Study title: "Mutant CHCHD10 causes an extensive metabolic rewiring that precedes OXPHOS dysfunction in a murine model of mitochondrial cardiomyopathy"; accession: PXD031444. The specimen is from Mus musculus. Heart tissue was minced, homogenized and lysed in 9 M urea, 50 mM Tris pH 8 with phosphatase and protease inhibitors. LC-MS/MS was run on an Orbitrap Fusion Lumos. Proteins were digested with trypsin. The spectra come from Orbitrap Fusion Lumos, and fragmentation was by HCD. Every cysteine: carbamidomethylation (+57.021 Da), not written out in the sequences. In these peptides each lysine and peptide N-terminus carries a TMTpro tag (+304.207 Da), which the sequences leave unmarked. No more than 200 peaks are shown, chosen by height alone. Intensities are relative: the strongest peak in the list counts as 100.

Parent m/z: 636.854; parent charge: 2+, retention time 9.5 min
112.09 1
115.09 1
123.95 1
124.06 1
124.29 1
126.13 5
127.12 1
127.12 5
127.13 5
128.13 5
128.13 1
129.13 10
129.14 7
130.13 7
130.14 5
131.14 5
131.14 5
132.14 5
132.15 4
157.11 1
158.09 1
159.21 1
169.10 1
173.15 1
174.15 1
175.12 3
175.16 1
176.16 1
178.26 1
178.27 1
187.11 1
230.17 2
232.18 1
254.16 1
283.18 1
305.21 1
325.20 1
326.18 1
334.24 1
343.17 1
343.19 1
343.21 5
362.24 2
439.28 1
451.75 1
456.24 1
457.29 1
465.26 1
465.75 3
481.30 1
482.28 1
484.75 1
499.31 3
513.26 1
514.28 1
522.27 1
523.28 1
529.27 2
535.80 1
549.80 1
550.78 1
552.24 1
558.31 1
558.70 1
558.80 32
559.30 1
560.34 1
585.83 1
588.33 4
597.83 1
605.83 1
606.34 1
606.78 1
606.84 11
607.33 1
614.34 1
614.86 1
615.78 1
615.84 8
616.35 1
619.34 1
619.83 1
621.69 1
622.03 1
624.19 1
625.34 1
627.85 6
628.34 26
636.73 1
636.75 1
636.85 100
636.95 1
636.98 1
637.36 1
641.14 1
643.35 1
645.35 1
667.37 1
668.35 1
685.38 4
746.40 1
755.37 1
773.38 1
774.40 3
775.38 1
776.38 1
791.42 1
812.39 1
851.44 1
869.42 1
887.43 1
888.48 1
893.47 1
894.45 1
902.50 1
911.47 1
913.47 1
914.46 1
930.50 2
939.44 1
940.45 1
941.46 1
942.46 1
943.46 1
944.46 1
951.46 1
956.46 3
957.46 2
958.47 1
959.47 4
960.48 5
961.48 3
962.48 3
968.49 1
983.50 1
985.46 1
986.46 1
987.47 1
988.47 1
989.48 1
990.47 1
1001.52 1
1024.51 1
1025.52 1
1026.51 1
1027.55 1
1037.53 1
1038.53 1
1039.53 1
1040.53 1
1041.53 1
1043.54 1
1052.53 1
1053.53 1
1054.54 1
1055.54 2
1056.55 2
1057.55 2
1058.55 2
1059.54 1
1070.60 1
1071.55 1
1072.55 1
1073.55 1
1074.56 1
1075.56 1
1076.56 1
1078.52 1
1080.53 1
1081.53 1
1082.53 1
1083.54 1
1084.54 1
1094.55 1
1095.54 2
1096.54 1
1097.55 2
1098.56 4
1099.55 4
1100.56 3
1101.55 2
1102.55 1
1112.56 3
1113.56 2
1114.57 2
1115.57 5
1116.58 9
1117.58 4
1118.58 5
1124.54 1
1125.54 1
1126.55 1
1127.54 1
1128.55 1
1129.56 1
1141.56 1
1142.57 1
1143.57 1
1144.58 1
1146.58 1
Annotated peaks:
mz,ion
175.12,y1 +R
343.21,y3 +PA
499.31,y4 +R
685.38,y6 +GE
343.19,y6++
911.47,y8 +PE
456.24,y8++
362.24,b1 +G
588.33,b3 +PE
645.35,b4 +G
774.40,b5 +E
930.50,b6 +R
465.75,b6++
1027.55,b7 +P
514.28,b7++
549.80,b8++ +A
157.11,y1-H2O
158.09,y1-NH3
325.20,y3-H2O
326.18,y3-NH3
481.30,y4-H2O
482.28,y4-NH3
667.37,y6-H2O
668.35,y6-NH3
893.47,y8-H2O
894.45,y8-NH3
913.47,b6-NH3
334.24,a1
560.34,a3
746.40,a5
902.50,a6
627.85,precursor-H2O++
628.34,precursor-NH3++
636.85,precursor++
343.17,internal GER
112.09,imm. R-NH3
305.21,intact tag
126.13,reporter ion
127.12,reporter ion
127.12,reporter ion
127.13,reporter ion
128.13,reporter ion
128.13,reporter ion
129.13,reporter ion
129.14,reporter ion
130.13,reporter ion
130.14,reporter ion
131.14,reporter ion
131.14,reporter ion
132.14,reporter ion
132.15,reporter ion
637.36,precursor++ isotope
Likeliest peptide: GPEGERPAR [0.99]
Theoretical neutral mass: 1271.6907 Da
Matched intensity: 58%
Bonds covered: 7 of 8
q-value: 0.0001